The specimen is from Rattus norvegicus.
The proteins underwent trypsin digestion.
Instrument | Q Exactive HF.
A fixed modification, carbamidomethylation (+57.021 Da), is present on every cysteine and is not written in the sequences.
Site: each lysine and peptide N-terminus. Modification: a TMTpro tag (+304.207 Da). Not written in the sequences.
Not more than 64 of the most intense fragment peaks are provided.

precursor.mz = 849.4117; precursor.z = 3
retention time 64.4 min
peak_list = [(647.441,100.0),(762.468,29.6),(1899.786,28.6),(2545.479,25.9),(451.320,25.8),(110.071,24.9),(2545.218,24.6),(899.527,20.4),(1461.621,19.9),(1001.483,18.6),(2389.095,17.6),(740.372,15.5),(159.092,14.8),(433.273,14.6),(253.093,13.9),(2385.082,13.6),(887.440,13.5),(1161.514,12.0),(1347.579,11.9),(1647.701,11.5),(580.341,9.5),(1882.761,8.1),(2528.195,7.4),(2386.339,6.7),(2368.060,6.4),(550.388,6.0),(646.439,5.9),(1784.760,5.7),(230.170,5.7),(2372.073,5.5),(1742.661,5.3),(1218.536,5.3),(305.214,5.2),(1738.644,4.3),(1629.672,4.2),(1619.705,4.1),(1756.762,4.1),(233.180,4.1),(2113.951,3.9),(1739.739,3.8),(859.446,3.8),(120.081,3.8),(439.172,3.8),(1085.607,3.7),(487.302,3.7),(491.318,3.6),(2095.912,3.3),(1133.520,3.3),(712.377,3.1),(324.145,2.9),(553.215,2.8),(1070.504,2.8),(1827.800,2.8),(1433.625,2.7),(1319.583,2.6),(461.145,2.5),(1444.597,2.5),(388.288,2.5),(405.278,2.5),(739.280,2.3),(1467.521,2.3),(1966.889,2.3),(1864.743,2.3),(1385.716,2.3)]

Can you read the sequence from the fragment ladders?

The precursor has m/z 849.4117 and charge 3+, which gives a neutral mass of 2545.213 Da.

From a start of water plus a proton (19.018), the y ions read from the C-terminal end:
y1 451.320: +432.302 = K(+304.21)
y2 550.388: +99.068 = V
y3 647.441: +97.053 = P
y4 762.468: +115.027 = D
y5 899.527: +137.059 = H
y6 1085.607: +186.080 = W
y? 1385.716: +300.109 = a gap that fits H + Y, or N + W (order open)
y? 1966.889: +581.173 = unidentified residues
y? 2113.951: +147.062 = F
Step from the last y ion to MH+: 432.27 = Q with the terminal +304.21

b ions: N-terminus first, starting mass one proton (1.007):
b1 433.273: +432.266 = Q with the terminal +304.21
b2 580.341: +147.068 = F
b3 740.372: +160.031 = C(+57.02)
b4 887.440: +147.068 = F
b5 1001.483: +114.043 = N
b6 1161.514: +160.031 = C(+57.02)
b7 1218.536: +57.022 = G
b8 1347.579: +129.043 = E
b9 1461.621: +114.042 = N
b10 1647.701: +186.080 = W
b11 1784.760: +137.059 = H
b12 1899.786: +115.026 = D
b14 2095.912: +196.126 = a gap that fits P + V (order open)
Gap from the last b ion to MH+ - H2O: 432.30 = K(+304.21)

Peptide matched to the spectrum: QFCFNCGENWHDPVK, computed mass 2545.213 Da.

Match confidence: confident
Ions assigned: immonium H = 110.071, immonium F = 120.081, immonium W = 159.092, internal HD = 253.093, cleaved tag = 305.214, internal WH = 324.145, a1 = 405.278, b1 = 433.273, internal WHD = 439.172, y1 = 451.320, internal NCGE = 461.145, y2 = 550.388, internal NWHD = 553.215, b2 = 580.341, y3 = 647.441, a3 = 712.377, b3 = 740.372, y4 = 762.468, a4 = 859.446, b4 = 887.440, y5 = 899.527, b5 = 1001.483, y6 = 1085.607, a6 = 1133.520, b6 = 1161.514, b7 = 1218.536, a8 = 1319.583, b8 = 1347.579, y9 = 1385.716, a9 = 1433.625, b9-NH3 = 1444.597, b9 = 1461.621, a10 = 1619.705, b10 = 1647.701, a11 = 1756.762, b11 = 1784.760, b12-NH3 = 1882.761, b12 = 1899.786, y13 = 1966.889, b14 = 2095.912, y14 = 2113.951